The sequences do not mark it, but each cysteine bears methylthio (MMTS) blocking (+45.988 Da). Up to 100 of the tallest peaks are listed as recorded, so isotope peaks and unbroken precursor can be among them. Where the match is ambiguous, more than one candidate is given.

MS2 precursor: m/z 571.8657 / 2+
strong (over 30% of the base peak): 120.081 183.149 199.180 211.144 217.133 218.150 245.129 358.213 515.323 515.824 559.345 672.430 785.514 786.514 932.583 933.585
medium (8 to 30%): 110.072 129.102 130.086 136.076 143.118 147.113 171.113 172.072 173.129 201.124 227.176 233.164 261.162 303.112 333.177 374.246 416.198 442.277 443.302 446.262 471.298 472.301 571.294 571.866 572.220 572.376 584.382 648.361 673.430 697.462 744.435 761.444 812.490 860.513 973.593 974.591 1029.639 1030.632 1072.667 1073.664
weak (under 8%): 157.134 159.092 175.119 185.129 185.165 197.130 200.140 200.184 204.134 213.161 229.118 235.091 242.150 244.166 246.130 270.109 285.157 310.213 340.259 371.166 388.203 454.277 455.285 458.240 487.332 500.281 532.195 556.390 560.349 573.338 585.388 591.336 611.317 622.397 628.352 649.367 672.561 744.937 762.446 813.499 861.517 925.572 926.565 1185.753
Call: LPFLLILDAK [0.99]
Chemical formula: C57H95N11O13
Calculated mass: 1141.7111 Da
Precursor error: +5.0 ppm
Cleavages seen: 9 of 9
Observed mass: 1141.717 Da
Matched peaks:
515.32 y_9^2+
932.58 y_8
785.51 y_7
672.43 y_6
120.08 imm(F)
218.15 y_2
199.18 internal-LL-CO
515.82 y_9^2+ isotope
245.13 internal-PF
217.13 internal-PF-CO
211.14 b_2
183.15 a_2
358.21 b_3
933.59 y_8 isotope
786.51 y_7 isotope
559.35 y_5
1029.64 y_9
446.26 y_4
471.30 b_4
129.10 y_1-H2O
147.11 y_1
227.18 internal-LL
673.43 y_6 isotope
584.38 b_5
333.18 y_3
571.87 prec^2+
443.30 a_4
233.16 internal-FL-CO
130.09 y_1-NH3
374.25 internal-FLL
201.12 y_2-NH3
697.46 b_6
472.30 b_4 isotope
261.16 internal-FL
200.14 y_2-H2O
560.35 y_5 isotope
925.57 b_8
556.39 a_5
200.18 internal-LL-CO isotope
246.13 internal-PF isotope
340.26 internal-LLI
455.29 internal-LILD
229.12 internal-LD
585.39 b_5 isotope
487.33 internal-FLLI

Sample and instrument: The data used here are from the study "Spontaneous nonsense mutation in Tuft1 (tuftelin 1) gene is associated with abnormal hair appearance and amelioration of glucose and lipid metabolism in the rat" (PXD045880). Sample from Rattus norvegicus. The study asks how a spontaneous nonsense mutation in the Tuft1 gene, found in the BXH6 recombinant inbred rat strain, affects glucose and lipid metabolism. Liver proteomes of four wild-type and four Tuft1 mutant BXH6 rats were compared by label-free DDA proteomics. Conditions of this sample: strain: BXH6 recombinant inbred; material: liver; genotype: wild type. Digestion: trypsin. Fragment spectra were generated by HCD and measured on Orbitrap Exploris 480.